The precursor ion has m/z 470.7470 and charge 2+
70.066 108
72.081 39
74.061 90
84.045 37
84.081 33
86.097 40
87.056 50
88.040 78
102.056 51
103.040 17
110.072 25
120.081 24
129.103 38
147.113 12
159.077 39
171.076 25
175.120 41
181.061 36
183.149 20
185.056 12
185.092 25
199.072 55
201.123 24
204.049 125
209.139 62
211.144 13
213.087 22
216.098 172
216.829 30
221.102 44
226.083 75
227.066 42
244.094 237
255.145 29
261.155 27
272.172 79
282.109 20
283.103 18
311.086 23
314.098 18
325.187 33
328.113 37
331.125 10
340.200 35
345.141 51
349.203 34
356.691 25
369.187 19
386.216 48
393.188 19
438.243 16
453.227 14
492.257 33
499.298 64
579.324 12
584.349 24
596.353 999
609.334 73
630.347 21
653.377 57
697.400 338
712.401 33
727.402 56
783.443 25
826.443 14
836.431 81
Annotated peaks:
175.12,y1 +R
272.17,y2 +P
386.22,y3 +N
499.30,y4 +I
596.35,y5 +P
697.40,y6 +T
349.20,y6^2
826.44,y7 +E
244.09,b2 +NE
345.14,b3 +T
255.15,y2-NH3
369.19,y3-NH3
579.32,y5-NH3
340.20,y6-H2O^2
226.08,b2-H2O
227.07,b2-NH3
328.11,b3-NH3
87.06,a1
216.10,a2
183.15,int. PI-CO
211.14,int. PI
325.19,int. PIN
70.07,P immonium
74.06,T immonium
84.05,E-H2O immonium
86.10,L/I immonium
102.06,E immonium
Possible identities:
#1 NETPINPR, probability 99%
Chemical formula: C39H65N13O14
Mass error: +2.2 ppm
Bonds covered: 7 of 7
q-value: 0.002
Observed mass: 939.479 Da
Order taken from the database: none

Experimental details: Sample species: Homo sapiens. Sample details: extract: MHC class I immunoprecipitated peptides. Enzyme field: none; sample not digested. Acquisition was done on orbitrap.